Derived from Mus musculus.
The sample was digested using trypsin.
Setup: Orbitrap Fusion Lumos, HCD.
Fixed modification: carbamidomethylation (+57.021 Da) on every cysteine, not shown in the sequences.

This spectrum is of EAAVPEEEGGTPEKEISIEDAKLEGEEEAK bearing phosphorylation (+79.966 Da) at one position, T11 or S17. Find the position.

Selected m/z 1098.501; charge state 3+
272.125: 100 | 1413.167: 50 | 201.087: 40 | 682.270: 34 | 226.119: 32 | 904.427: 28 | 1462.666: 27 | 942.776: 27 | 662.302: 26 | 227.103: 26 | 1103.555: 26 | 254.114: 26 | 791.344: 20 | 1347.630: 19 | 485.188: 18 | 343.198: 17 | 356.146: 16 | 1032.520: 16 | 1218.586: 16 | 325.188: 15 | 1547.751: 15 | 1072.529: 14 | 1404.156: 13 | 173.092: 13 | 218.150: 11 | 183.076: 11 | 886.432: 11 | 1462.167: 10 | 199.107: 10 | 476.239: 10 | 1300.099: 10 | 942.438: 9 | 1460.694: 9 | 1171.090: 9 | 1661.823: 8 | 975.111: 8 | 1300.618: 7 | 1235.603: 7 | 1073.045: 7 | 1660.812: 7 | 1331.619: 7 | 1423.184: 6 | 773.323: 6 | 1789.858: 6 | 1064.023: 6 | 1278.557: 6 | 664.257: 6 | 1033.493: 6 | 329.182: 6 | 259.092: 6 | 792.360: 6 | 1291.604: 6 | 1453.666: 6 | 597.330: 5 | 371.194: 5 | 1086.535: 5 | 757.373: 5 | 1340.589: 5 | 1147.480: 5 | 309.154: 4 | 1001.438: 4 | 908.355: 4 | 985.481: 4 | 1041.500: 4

The site turns out to be T11: EAAVPEEEGGT[Phospho]PEKEISIEDAKLEGEEEAK. The ion evidence from y19++ at 1072.529, y14 at 1547.751 and y15 at 1660.812 matches a modified T11 and not a modification on S17.

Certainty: high
Annotated peaks:
173.092,a2
183.076,b2-H2O
199.107,int. PE-CO
201.087,b2
218.150,y2
227.103,int. PE
254.114,b3-H2O
259.092,int. EE
272.125,b3
329.182,y3-H2O
343.198,a4
356.146,int. PEE
371.194,b4
476.239,y4
485.188,int. PEEE
662.302,y6
773.323,y7-H2O
791.344,y7
904.427,y8
1032.520,y9
1064.023,y19-NH3++
1072.529,y19++
1086.535,y10-NH3
1103.555,y10
1171.090,y22-H3PO4++
1218.586,y11
1235.603,y23-H3PO4++
1278.557,b13-H3PO4
1300.099,y24-H3PO4++
1340.589,y24-NH3++
1347.630,y12
1413.167,y26-H3PO4++
1460.694,y13
1462.167,y26++
1462.666,y26++ 13C
1547.751,y14
1660.812,y15
1661.823,y15 13C
1789.858,y16